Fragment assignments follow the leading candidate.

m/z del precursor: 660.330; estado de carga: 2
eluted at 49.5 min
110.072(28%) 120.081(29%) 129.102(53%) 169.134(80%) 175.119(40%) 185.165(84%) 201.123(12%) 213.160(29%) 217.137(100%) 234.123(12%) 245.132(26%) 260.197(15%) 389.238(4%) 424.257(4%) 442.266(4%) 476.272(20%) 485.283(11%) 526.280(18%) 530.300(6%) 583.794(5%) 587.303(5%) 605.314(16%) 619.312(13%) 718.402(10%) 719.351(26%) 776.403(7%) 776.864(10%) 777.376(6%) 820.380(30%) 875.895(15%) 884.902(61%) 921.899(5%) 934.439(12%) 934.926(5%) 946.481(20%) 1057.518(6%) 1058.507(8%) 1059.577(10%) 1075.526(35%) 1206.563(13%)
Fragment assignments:
217.137	a2
129.102	y1-18
1075.526	y9
245.132	b2
476.272	y4
946.481	y8
605.314	y5
260.197	y2
1206.563	y10
718.402	y6
1058.507	y9-17
1057.518	y9-18
587.303	y5-18
389.238	y3
Call: IMENNLESELK
How sure: 99%
PTMs: none
Molecular formula: C55H94N14O21S
Share of listed intensity explained: 37%
From protein: Dedicator of cytokinesis protein 7 (Dock7, Q8R1A4)
Residues: 761-771
Organism: Mus musculus
Neutral mass: 1318.645 Da
Stretches of unproven order: L10-K11

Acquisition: Organism: Mus musculus. Recorded for this sample: material: nuclear extract; extract: GFP-trap immunoprecipitate. Digestion enzyme: trypsin. Spectra were acquired by HCD fragmentation; the instrument was Q Exactive HF-X.